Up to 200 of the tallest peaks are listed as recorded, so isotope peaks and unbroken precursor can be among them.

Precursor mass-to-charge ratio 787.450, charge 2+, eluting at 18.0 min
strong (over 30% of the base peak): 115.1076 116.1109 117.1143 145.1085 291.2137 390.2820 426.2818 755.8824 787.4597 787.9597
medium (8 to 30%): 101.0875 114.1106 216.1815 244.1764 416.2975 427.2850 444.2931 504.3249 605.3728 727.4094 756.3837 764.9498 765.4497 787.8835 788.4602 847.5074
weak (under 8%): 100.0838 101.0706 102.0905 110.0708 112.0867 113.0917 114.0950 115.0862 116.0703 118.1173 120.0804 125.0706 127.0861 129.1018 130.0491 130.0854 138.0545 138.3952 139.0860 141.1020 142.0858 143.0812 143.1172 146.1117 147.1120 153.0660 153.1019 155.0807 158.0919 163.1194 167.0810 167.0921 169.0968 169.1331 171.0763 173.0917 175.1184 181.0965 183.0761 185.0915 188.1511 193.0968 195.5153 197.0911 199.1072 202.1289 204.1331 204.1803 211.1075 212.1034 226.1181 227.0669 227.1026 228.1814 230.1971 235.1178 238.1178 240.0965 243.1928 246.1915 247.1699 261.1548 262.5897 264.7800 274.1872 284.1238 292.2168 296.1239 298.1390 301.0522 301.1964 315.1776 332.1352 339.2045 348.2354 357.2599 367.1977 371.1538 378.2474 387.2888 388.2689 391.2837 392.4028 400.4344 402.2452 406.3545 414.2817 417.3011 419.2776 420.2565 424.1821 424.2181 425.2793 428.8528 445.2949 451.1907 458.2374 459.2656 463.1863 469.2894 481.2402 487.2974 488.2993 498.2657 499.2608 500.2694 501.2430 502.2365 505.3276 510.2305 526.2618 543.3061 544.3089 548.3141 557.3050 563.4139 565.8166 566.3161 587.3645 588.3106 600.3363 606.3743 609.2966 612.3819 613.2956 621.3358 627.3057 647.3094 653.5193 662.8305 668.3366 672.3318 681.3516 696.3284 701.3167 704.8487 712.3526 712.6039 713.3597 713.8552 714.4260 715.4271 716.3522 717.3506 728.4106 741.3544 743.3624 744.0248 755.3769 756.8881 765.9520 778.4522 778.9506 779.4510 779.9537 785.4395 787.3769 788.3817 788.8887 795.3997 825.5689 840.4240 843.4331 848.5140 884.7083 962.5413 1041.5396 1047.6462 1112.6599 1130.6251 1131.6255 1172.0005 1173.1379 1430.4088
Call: (itraq4)-VLSPADK(glut)TNVK(itraq4) (confidence 90%)
Modifications: an iTRAQ 4-plex tag on the N-terminus, glutarylation on K7 and an iTRAQ 4-plex tag on K11
Share of listed intensity explained: 67%
Bond coverage: 9 of 10
From protein: Hemoglobin subunit alpha (HBA1, P69905)
Protein positions: 2-12
Species: Homo sapiens
Observed mass: 1572.885 Da
Order not shown by the fragments: P4-A5
What each peak is:
ion	m/z
reporter ion	114.1106
reporter ion	115.1076
reporter ion	116.1109
reporter ion	117.1143
reporter ion isotope	118.1173
internal PA-CO	141.1020
cleaved tag	145.1085
cleaved tag isotope	146.1117
internal SP-H2O	167.0810
internal PA	169.0968
internal SP	185.0915
a1	216.1815
b1	244.1764
y1-NH3	274.1872
internal PAD	284.1238
y1	291.2137
y1 isotope	292.2168
b2	357.2599
internal SPAD	371.1538
y2	390.2820
y2 isotope	391.2837
a3	416.2975
a3 isotope	417.3011
b3-H2O	426.2818
b3-H2O isotope	427.2850
b3	444.2931
b3 isotope	445.2949
y3-NH3	487.2974
y3-NH3 isotope	488.2993
y3	504.3249
y3 isotope	505.3276
y8-NH3++	557.3050
y8++	565.8166
y8++ isotope	566.3161
y4-H2O	587.3645
y4	605.3728
y4 isotope	606.3743
b5	612.3819
b6	727.4094
b6 isotope	728.4106
precursor-H2O++	778.4522
precursor-NH3++	778.9506
precursor-NH3++ isotope	779.4510
precursor-NH3++ 2nd isotope	779.9537
precursor++	787.4597
precursor++ isotope	787.9597
precursor++ 2nd isotope	788.4602
y5	847.5074
y5 isotope	848.5140
y8	1130.6251
y8 isotope	1131.6255

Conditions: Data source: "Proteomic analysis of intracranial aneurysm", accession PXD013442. The origin of the sample is Homo sapiens. The study examines the proteomic basis of intracranial aneurysm formation, rupture and subsequent cerebral vasospasm. Pooled brain vessel tissue and serum from three patient subgroups with intracranial aneurysm and a control group without cerebrovascular disorder were compared by iTRAQ labelling, with each run holding all four groups. The digest was prepared with trypsin. Data were collected with HCD fragmentation on LTQ Orbitrap.